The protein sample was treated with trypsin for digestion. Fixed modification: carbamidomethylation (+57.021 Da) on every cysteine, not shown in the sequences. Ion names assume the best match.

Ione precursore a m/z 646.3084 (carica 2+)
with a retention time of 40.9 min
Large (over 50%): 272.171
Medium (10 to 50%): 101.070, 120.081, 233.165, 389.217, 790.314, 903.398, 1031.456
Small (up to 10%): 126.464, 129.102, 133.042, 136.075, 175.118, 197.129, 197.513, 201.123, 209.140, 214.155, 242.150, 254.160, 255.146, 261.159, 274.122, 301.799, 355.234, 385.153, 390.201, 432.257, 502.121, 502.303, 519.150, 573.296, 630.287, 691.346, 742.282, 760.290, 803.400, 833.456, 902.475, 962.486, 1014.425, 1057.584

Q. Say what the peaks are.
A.
175.118 → y1+
272.171 → y2+
630.287 → y5+
790.314 → y6+
903.398 → y7+
1031.456 → y8+
261.159 → b2+
389.217 → b3+
502.303 → b4+
254.160 → y2-H2O+
255.146 → y2-NH3+
1014.425 → y8-NH3+
233.165 → a2+
214.155 → int. LQ-CO
242.150 → int. LQ
274.122 → int. LC
355.234 → int. LQL
519.150 → int. CNED
101.070 → immonium Q
120.081 → immonium F
133.042 → immonium C(cam)

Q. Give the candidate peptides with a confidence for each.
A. FLQLCNEDPR
How sure: very high, 99%

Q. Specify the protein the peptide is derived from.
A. Transketolase-like pyrimidine-binding domain-containing protein (SMACR_04160, A0A8S8ZP83), residues 233 to 242.